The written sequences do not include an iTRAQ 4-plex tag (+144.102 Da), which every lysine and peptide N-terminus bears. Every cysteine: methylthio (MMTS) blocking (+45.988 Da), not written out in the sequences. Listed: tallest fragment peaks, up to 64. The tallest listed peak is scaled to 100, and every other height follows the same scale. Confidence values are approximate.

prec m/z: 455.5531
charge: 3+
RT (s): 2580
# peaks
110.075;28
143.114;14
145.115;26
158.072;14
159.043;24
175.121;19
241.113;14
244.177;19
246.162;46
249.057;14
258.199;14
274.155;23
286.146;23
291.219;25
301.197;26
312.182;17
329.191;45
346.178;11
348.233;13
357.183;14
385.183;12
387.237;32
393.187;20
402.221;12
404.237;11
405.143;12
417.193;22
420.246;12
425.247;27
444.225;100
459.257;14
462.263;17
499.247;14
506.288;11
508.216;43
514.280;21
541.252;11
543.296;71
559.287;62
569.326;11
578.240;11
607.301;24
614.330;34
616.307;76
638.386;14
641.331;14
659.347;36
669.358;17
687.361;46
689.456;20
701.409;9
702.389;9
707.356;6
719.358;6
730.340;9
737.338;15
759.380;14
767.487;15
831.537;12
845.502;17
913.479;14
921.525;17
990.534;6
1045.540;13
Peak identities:
- y1, 175.121
- a1, 246.162
- b1, 274.155
- y3-CH4SO, 329.191
- b2, 387.237
- y3, 393.187
- y4, 508.216
- b4, 559.287
- y6-CH4SO, 614.330
- b5, 616.307
Peptide call: ELGDGAAVDAM(ox)R (0.99)
PTMs: oxidation on M11; Chemical formula: C52[13C]3H93N16[15N]O21S; Monoisotopic mass: 1363.6524 Da; Mass error: -10.9 ppm; Bonds covered: 7 of 11; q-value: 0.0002; Source protein: Fructose-1,6-bisphosphatase (glpX, A0A2W1K1G0); Residues: 32-43; Species: Acidithiobacillus ferrooxidans; Residues the ladder does not order: G3-D4, A6-V8, A10-M11

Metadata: Derived from Acidithiobacillus ferrooxidans ATCC 53993. Sample details: strain: ATCC 53993; material: cells; itraq mix: control (114), adapted to 100 mM CdSO4 (115), 60 min shock in 75 mM CdSO4 (116). Peptides were produced with trypsin as the protease. MS instrument: TripleTOF 5600.